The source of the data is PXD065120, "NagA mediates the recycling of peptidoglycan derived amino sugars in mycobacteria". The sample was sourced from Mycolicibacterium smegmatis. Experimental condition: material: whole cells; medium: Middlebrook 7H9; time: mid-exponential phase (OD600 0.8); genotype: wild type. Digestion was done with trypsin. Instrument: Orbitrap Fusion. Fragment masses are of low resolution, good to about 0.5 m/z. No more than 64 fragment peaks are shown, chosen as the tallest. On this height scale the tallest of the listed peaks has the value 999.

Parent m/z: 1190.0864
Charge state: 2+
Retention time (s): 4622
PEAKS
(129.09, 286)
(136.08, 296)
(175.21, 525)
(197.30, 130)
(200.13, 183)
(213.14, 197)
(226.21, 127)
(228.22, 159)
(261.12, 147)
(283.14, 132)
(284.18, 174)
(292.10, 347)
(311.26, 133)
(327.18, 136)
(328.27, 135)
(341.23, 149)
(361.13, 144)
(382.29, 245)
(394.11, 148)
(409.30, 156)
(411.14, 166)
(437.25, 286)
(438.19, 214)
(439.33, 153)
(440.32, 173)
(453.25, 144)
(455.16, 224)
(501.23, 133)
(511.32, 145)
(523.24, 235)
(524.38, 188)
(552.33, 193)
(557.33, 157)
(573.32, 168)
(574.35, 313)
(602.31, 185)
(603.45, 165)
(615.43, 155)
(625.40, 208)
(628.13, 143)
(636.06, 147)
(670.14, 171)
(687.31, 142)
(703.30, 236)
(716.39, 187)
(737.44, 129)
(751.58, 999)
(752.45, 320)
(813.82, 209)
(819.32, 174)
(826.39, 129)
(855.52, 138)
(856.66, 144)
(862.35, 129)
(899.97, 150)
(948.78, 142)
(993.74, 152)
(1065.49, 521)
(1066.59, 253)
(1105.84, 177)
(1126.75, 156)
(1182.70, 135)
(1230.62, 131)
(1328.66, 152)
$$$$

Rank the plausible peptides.
GYAYFLYPPNKPLTETAYDR [99%]

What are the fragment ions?
- y1, 175.21
- y3, 453.25
- y5, 625.40
- y7, 855.52
- y9, 1065.49
- y13 2+, 751.58
- b3, 292.10
- b4, 455.16
- b5, 602.31
- y6-NH3, 737.44
- b4-H2O, 437.25
- a5, 574.35
- a6, 687.31
- Imm-Y, 136.08
- y9 M+1, 1066.59

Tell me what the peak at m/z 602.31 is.
m/z 602.31: b5, the first 5 residues (GYAYF), charge 1+.

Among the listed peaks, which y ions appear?
y1, y3, y5, y7, y9 and y13.

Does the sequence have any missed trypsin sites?
Count: 0.